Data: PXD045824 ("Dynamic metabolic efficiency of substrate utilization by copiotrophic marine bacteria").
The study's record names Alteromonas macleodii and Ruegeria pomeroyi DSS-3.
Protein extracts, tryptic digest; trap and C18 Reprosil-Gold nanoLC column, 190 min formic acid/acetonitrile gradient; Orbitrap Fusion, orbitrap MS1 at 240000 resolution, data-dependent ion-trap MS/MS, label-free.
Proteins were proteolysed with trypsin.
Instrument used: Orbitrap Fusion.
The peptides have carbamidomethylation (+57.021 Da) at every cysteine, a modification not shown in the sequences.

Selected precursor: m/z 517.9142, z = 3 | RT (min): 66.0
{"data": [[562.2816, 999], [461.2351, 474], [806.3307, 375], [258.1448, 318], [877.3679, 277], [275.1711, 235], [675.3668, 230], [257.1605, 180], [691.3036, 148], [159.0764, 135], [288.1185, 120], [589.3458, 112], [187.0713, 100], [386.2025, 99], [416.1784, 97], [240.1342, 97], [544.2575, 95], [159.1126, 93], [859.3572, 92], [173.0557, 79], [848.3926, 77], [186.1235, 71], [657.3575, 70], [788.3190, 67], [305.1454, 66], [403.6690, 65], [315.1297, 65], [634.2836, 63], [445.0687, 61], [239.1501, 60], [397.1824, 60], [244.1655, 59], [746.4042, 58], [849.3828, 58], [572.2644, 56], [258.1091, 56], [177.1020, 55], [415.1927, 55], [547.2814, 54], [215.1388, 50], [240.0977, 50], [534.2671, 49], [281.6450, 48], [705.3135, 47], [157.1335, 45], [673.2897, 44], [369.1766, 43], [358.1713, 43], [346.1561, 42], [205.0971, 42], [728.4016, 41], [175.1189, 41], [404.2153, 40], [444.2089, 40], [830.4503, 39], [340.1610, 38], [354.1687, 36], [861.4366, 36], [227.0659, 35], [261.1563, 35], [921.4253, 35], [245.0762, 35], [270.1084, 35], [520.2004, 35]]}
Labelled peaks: y2 +QK 275.17 | y3 +E 404.22 | y4 +G 461.24 | y5 +T 562.28 | y5++ 281.65 | y6 +L 675.37 | y7 +A 746.40 | y8 +D 861.44 | b2 +DG 173.06 | b4 +GK 358.17 | b5 +G 415.19 | b7 +FE 691.30 | b7++ 346.16 | b8 +D 806.33 | b8++ 403.67 | b9 +A 877.37 | y2-H2O 257.16 | y2-NH3 258.14 | y3-H2O 386.20 | y4-NH3 444.21 | y6-H2O 657.36 | b4-H2O 340.16 | b5-H2O 397.18 | b7-H2O 673.29 | b8-H2O 788.32 | b9-H2O 859.36 | internal-TG 159.08 | internal-GF-CO 177.10 | internal-GK 186.12 | internal-DA 187.07 | internal-GF 205.10 | internal-LT 215.14 | internal-ED-H2O 227.07 | internal-EQ-H2O 240.10 | internal-ED 245.08 | internal-EQ 258.11 | internal-TGE-H2O 270.11 | internal-TGE 288.12 | internal-GEQ 315.13 | internal-TGEQ 416.18
Putative peptide: DGGKGFEDALTGEQK [firm]
Mods: none | Theoretical neutral mass: 1550.7213 Da | Precursor error: -0.3 ppm | Stretches of unproven order: D1-G2, G3-K4, F6-E7, Q14-K15